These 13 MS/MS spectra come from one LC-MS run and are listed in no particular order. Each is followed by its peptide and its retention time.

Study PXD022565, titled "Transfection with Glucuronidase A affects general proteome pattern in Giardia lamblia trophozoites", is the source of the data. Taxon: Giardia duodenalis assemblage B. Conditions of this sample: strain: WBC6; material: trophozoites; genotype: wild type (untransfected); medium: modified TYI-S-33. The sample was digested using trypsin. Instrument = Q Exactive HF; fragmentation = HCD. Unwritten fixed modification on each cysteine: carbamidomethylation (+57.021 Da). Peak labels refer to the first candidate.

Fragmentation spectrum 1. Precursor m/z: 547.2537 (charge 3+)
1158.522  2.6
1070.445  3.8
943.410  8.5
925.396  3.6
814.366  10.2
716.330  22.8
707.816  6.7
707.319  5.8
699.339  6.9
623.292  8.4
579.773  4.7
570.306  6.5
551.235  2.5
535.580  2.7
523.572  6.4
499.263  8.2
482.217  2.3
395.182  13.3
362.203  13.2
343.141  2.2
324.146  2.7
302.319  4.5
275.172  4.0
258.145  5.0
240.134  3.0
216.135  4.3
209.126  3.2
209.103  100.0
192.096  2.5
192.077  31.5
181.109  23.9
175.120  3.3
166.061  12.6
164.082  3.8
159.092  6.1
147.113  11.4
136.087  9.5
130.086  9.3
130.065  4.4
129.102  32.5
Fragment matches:
y1 +K: 147.113
y2 +Q: 275.172
y3 +S: 362.203
y4 +H: 499.263
y5 +A: 570.306
y6 +E: 699.339
y7 +D: 814.366
y8 +E: 943.410
y10 +SK: 1158.522
y10^2: 579.773
y11^2 +S: 623.292
y12^2 +W: 716.330
y13^3 +H: 523.572
b2 +AH: 209.103
b3 +W: 395.182
b4 +S: 482.217
b9: 1070.445
y1-H2O: 129.102
y1-NH3: 130.086
y2-NH3: 258.145
y8-H2O: 925.396
y12-H2O^2: 707.319
y12-NH3^2: 707.816
b5-H2O: 551.235
a2: 181.109
internal SK: 216.135
internal HW: 324.146
imm(W): 159.092
Interpretation: AHWSSKEDEAHSQK (99%)
RT: 11.7 min

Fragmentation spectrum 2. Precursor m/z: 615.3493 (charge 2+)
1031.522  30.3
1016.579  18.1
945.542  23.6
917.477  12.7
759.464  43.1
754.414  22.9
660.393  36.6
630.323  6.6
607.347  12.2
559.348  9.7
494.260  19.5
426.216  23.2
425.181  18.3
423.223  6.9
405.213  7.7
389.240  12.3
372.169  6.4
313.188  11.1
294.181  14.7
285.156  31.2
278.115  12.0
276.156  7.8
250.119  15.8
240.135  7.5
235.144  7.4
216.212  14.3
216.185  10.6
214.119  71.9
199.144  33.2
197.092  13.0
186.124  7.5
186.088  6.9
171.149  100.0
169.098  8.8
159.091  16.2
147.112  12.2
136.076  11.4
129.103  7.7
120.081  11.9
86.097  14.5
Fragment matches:
y1 +K: 147.112
y2 +E: 276.156
y3 +L: 389.240
y5 +GL: 559.348
y6 +T: 660.393
y7 +V: 759.464
y8 +W: 945.542
y9 +A: 1016.579
b2 +VN: 214.119
b3 +A: 285.156
y1-H2O: 129.103
b2-NH3: 197.092
a2: 186.124
internal NA: 186.088
internal NAW: 372.169
imm(L/I): 86.097
imm(W): 159.091
Interpretation: VNAWVTGLLEK (99%)
Apparently also in the isolation window: VVNYFIAEFK, 2+, precursor 615.33. Ions: b2 199.144, y2 294.181, b3 313.188, y3 423.223, y4 494.260, y5 607.347, y6 754.414, y7 917.477, y8 1031.522
RT: 45.0 min

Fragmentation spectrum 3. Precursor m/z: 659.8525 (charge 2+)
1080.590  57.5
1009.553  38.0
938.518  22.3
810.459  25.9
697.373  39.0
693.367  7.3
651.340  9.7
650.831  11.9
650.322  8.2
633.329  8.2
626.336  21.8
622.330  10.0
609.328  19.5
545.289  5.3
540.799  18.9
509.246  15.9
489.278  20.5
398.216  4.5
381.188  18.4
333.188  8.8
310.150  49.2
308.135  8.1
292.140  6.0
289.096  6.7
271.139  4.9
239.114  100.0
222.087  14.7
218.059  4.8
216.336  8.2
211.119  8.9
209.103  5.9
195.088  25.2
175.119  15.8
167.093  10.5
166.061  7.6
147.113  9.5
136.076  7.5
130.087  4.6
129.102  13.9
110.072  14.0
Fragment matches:
y1 +R: 175.119
y3 +SA: 333.188
y5 +GV: 489.278
y6 +H: 626.336
y7 +A: 697.373
y8 +I: 810.459
y9 +Q: 938.518
y10 +A: 1009.553
y11 +A: 1080.590
y11^2: 540.799
y12^2 +H: 609.328
b2 +TH: 239.114
b3 +A: 310.150
b4 +A: 381.188
b5 +Q: 509.246
b6 +I: 622.330
b7 +A: 693.367
b3-H2O: 292.140
a2: 211.119
prec-NH3^2: 651.340
internal HG-CO: 167.093
internal HG: 195.088
internal HA: 209.103
internal AAQ: 271.139
imm(H): 110.072
Interpretation: THAAQIAHGVSAR (99%)
RT: 13.8 min

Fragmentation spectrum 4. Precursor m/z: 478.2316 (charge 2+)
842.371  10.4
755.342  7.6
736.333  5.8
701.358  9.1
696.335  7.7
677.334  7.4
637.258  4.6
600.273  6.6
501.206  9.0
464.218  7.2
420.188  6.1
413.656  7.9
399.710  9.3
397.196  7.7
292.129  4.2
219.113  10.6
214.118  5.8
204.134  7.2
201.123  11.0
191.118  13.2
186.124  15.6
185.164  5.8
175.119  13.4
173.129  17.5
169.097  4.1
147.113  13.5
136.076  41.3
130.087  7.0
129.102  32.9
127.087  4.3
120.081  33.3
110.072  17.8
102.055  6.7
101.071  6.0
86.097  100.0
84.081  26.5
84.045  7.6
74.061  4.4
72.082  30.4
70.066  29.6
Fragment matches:
y1 +K: 147.113
y2 +G: 204.134
y4 +ME: 464.218
y6 +YQ: 755.342
y7 +S: 842.371
b2 +IS: 201.123
y1-H2O: 129.102
y1-NH3: 130.087
y2-H2O: 186.124
a2: 173.129
imm(E-H2O): 84.045
imm(K-NH3): 84.081
imm(L/I): 86.097
imm(Q): 101.071
imm(E): 102.055
imm(Y): 136.076
Interpretation: ISYQMEGK (99%)
RT: 19.1 min

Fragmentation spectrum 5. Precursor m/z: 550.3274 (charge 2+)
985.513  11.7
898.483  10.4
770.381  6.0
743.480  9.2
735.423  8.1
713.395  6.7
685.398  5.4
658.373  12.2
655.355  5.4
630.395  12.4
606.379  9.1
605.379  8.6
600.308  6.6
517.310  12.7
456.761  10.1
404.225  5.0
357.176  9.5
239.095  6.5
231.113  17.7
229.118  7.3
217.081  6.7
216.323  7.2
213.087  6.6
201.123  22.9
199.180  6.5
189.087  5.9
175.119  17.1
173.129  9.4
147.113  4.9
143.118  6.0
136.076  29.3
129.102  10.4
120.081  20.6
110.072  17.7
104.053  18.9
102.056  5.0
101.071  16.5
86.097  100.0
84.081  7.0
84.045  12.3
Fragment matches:
y1 +R: 175.119
y4 +TGA: 404.225
y5 +L: 517.310
y6 +I: 630.395
y7 +L: 743.480
b2 +DL: 229.118
b3 +Q: 357.176
a2: 201.123
imm(Q-NH3): 84.045
imm(L/I): 86.097
imm(Q): 101.071
Interpretation: DLQLILTGAR (99%)
RT: 42.0 min

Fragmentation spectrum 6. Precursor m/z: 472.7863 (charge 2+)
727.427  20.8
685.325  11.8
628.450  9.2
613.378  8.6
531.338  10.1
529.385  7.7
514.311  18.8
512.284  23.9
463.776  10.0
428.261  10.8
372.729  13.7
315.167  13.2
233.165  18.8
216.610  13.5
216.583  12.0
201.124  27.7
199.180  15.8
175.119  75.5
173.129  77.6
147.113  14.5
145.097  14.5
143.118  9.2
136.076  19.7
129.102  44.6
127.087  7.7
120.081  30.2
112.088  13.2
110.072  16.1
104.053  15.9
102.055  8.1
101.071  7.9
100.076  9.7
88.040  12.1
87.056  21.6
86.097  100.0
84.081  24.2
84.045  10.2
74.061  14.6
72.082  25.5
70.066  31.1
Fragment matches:
y1 +R: 175.119
y4 +SLR: 531.338
y6^2 +NV: 372.729
b2 +SL: 201.124
b3 +N: 315.167
y4-NH3: 514.311
y5-NH3: 613.378
y6-NH3: 727.427
a2: 173.129
prec-H2O^2: 463.776
imm(V): 72.082
imm(L/I): 86.097
imm(N): 87.056
imm(R-NH3): 112.088
Interpretation: SLNVSLRR (98%)
RT: 20.9 min

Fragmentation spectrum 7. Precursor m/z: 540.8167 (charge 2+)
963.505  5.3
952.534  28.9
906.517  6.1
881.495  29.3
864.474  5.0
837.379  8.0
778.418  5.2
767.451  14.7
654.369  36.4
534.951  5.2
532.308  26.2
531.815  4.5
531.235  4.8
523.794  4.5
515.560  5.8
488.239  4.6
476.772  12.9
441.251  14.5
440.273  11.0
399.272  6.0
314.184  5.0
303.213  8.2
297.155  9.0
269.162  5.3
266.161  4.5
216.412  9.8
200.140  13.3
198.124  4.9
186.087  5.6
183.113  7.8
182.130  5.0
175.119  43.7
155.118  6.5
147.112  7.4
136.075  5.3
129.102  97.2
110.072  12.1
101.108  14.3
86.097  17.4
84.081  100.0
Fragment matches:
y1 +R: 175.119
y2 +K: 303.213
y3 +H: 440.273
y5 +DV: 654.369
y6 +I: 767.451
y7 +N: 881.495
y7^2: 441.251
y8 +A: 952.534
y8^2: 476.772
b2 +KA: 200.140
b3 +N: 314.184
b7: 778.418
b8 +K: 906.517
y7-NH3: 864.474
b2-H2O: 182.130
b2-NH3: 183.113
b3-NH3: 297.155
a1: 101.108
prec-H2O^2: 531.815
prec-NH3^2: 532.308
internal AN: 186.087
internal HK: 266.161
imm(K-NH3): 84.081
imm(L/I): 86.097
imm(H): 110.072
Interpretation: KANIDVHKR (99%)
RT: 11.5 min

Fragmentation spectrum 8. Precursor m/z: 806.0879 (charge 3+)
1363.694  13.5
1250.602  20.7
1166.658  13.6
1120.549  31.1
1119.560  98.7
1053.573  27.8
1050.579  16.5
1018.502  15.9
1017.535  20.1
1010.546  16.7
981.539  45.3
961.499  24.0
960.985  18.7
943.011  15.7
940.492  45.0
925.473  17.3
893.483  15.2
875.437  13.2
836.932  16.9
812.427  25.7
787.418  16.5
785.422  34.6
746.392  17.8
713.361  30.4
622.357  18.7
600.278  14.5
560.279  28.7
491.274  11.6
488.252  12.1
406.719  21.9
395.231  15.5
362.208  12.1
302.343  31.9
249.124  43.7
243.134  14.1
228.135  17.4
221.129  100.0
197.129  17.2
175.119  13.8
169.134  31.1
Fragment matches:
y1 +R: 175.119
y6: 746.392
y7 +E: 875.437
y9 +PF: 1119.560
y9^2: 560.279
y10 +M: 1250.602
y11 +L: 1363.694
b5: 600.278
b6 +I: 713.361
b7 +V: 812.427
b7^2: 406.719
b8 +Q: 940.492
b9 +L: 1053.573
b10 +L: 1166.658
Interpretation: HGYLEIVQLLMPFEGHIYTR (99%)
RT: 63.1 min

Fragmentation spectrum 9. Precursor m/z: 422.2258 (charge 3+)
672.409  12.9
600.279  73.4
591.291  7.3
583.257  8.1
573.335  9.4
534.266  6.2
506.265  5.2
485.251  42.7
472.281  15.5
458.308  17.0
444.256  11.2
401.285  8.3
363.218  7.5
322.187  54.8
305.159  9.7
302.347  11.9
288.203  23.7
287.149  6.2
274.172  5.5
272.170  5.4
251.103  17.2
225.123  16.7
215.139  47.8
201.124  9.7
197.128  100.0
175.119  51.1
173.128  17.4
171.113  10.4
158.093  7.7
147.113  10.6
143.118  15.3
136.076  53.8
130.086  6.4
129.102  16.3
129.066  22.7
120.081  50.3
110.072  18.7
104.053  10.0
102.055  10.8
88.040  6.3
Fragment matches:
y1 +R: 175.119
y2 +L: 288.203
y3 +L: 401.285
y4 +G: 458.308
y5 +D: 573.335
b4: 534.266
b5 +G: 591.291
y1-NH3: 158.093
imm(D): 88.040
imm(E): 102.055
imm(F): 120.081
Interpretation: TRFEGTDGLLR (99%)
RT: 28.2 min

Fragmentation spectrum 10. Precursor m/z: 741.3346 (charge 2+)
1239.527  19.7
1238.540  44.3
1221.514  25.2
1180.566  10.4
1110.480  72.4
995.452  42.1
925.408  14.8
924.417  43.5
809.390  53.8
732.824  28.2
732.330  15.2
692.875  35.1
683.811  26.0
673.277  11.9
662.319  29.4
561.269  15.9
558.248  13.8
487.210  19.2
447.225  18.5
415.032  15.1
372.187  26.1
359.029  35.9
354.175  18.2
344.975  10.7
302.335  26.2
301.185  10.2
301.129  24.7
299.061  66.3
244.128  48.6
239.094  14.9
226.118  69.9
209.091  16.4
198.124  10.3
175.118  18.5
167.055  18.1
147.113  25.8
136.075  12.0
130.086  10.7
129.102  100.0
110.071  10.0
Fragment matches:
y1 +R: 175.118
y4 +SAN: 447.225
y5 +N: 561.269
y6 +T: 662.319
y7 +F: 809.390
y8 +D: 924.417
y9 +A: 995.452
y10 +D: 1110.480
y11 +Q: 1238.540
y12^2 +K: 683.811
b2 +DK: 244.128
b3 +Q: 372.187
b4 +D: 487.210
b5 +A: 558.248
b6 +D: 673.277
y11-NH3: 1221.514
b2-H2O: 226.118
b3-H2O: 354.175
prec-H2O^2: 732.330
prec-NH3^2: 732.824
Interpretation: DKQDADFTNSANR (99%)
RT: 14.8 min

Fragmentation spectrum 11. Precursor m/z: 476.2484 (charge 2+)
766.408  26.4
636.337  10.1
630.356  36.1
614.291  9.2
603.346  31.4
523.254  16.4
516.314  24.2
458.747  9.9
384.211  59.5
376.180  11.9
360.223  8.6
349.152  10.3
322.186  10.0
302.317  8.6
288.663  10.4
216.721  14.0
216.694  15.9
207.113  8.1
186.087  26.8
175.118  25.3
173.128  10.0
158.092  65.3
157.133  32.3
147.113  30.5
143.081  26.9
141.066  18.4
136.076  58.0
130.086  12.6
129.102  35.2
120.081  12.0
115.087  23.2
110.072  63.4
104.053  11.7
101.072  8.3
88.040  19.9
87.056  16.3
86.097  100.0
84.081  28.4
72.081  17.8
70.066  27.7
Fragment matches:
y1 +K: 147.113
y3 +NV: 360.223
y5 +GV: 516.314
y6 +S: 603.346
y7 +Y: 766.408
b2 +NA: 186.087
b3 +Y: 349.152
y1-H2O: 129.102
y1-NH3: 130.086
a1: 87.056
a2: 158.092
imm(V): 72.081
imm(K-NH3): 84.081
imm(Y): 136.076
Interpretation: NAYSGVNVK (99%)
RT: 17.7 min

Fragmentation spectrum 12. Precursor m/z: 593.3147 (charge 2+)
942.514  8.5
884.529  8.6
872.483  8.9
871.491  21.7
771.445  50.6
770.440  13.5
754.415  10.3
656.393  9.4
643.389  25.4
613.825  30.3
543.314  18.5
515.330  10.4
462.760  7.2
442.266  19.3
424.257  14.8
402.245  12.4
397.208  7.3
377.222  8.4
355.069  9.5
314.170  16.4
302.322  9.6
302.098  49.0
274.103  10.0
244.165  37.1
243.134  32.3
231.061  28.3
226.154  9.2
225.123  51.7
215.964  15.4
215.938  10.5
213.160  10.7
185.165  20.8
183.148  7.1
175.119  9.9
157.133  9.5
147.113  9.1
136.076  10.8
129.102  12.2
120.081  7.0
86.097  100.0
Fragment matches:
y1 +R: 175.119
y3 +NL: 402.245
y4 +L: 515.330
y5 +Q: 643.389
y6 +Q: 771.445
y7 +I: 884.529
b2 +DD: 231.061
b3 +A: 302.098
y6-NH3: 754.415
a3: 274.103
imm(L/I): 86.097
Interpretation: DDAIQQLNLR (99%)
RT: 32.8 min

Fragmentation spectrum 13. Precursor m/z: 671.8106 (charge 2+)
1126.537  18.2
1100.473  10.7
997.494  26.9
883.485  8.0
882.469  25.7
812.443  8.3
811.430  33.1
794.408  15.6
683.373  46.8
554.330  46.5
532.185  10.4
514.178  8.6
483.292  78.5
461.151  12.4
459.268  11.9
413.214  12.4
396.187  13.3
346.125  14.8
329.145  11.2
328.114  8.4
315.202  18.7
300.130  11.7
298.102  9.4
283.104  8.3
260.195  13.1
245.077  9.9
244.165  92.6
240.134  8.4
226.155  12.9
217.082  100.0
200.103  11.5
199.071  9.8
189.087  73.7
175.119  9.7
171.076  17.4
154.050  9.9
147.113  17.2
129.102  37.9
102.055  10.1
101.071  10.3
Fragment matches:
y1 +K: 147.113
y2 +P: 244.165
y3 +A: 315.202
y5 +PA: 483.292
y6 +A: 554.330
y7 +E: 683.373
y8 +Q: 811.430
y9 +A: 882.469
y10 +D: 997.494
y11 +E: 1126.537
b2 +SE: 217.082
b3 +E: 346.125
b4 +D: 461.151
b5 +A: 532.185
y1-H2O: 129.102
y2-H2O: 226.155
y8-NH3: 794.408
b2-H2O: 199.071
b3-H2O: 328.114
b5-H2O: 514.178
a2: 189.087
internal AQ: 200.103
internal APA: 240.134
internal ED: 245.077
internal AQE: 329.145
imm(Q): 101.071
imm(E): 102.055
Interpretation: SEEDAQEAPAAPK (99%)
RT: 14.8 min